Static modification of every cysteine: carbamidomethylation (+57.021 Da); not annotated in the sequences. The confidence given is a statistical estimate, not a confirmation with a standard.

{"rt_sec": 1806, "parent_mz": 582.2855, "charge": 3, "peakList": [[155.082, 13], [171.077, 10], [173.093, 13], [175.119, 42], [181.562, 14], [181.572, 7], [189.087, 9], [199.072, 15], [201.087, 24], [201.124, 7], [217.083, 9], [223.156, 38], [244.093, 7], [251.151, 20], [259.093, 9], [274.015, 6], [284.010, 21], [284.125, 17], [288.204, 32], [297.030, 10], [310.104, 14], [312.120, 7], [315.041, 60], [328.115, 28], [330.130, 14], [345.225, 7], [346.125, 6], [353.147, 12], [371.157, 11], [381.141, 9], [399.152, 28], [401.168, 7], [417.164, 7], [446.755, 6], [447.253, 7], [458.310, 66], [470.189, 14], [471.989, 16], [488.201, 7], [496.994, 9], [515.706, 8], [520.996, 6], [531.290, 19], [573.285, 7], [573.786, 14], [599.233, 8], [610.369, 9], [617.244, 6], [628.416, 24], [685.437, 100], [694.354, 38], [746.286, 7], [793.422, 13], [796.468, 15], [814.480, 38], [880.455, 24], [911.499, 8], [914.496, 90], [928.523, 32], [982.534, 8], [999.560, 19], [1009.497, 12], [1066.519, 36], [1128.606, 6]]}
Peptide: ESEAAEEANEGK[Acetyl]K[Acetyl]LR
Confidence in the match: 90%
Modifications: acetylation on K12 and acetylation on K13
Chemical formula: C71H117N21O30
Precursor error: +4.1 ppm
Share of listed intensity explained: 51%
Bond coverage: 13 of 14
Source protein: Ubiquitin fusion degradation protein 4 (UFD4, P33202)
Position in protein: 964-978
Precursor neutral mass: 1743.835 Da
Order not shown by the fragments: E1-S2
Peak annotations: int(EA-CO) (173.093) | y1 (175.119) | a2 (189.087) | b2-H2O (199.072) | int(EA) (201.087) | b2 (217.083) | int(NE) (244.093) | int(EE) (259.093) | y2 (288.204) | int(AEE-H2O) (312.120) | b3-H2O (328.115) | int(AEE) (330.130) | b3 (346.125) | b4-H2O (399.152) | int(EAAE) (401.168) | b4 (417.164) | y3 (458.310) | b5-H2O (470.189) | b5 (488.201) | b6-H2O (599.233) | b6 (617.244) | y4 (628.416) | y5 (685.437) | b7 (746.286) | y6-H2O (796.468) | y6 (814.480) | y7-NH3 (911.499) | y7 (928.523) | y8-NH3 (982.534) | y8 (999.560) | y9 (1128.606)

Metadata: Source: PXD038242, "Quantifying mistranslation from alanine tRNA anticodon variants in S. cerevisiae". The sample was sourced from Saccharomyces cerevisiae. Experimental condition: material: cells; medium: medium lacking leucine and uracil. The peptides result from digestion with trypsin. The peptide ions were fragmented by HCD; the mass spectrometer was Orbitrap Eclipse.